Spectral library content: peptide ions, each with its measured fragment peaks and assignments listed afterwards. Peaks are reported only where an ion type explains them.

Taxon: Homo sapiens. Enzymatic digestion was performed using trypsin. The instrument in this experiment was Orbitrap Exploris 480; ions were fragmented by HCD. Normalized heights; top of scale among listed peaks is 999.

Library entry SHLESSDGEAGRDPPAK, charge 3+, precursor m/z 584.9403
110.07 | 45 Imm-H
129.10 | 64 y_1-H2O
130.09 | 54 y_1-NH3
147.11 | 90 y_1
197.10 | 102 a_2
207.09 | 16 b_2-H2O
215.14 | 21 int(LE-CO)
218.15 | 24 y_2
225.10 | 709 b_2
243.13 | 25 int(LE)
266.15 | 18 int(PPA)
315.20 | 96 y_3
320.17 | 18 b_3-H2O
338.18 | 219 b_3
394.24 | 43 y_4-H2O
400.19 | 41 int(AGRD)
406.22 | 23 y_8²⁺
412.25 | 999 y_4
467.22 | 69 b_4
499.25 | 39 y_10²⁺
554.25 | 31 b_5
555.93 | 82 y_16³⁺
578.94 | 20 p-H2O³⁺
635.29 | 23 y_13-NH3²⁺
643.80 | 73 y_13²⁺
662.28 | 46 b_13-H2O²⁺
671.29 | 560 b_13²⁺
699.32 | 17 y_14-H2O²⁺
708.32 | 163 y_14²⁺
719.81 | 51 b_14²⁺
740.41 | 25 y_7
756.32 | 45 b_7
764.86 | 241 y_15²⁺
768.33 | 23 b_15²⁺
803.85 | 38 b_16²⁺
811.44 | 44 y_8
942.38 | 34 b_9
997.50 | 28 y_10
1286.58 | 32 y_13
Confidence in the match: firm, 99%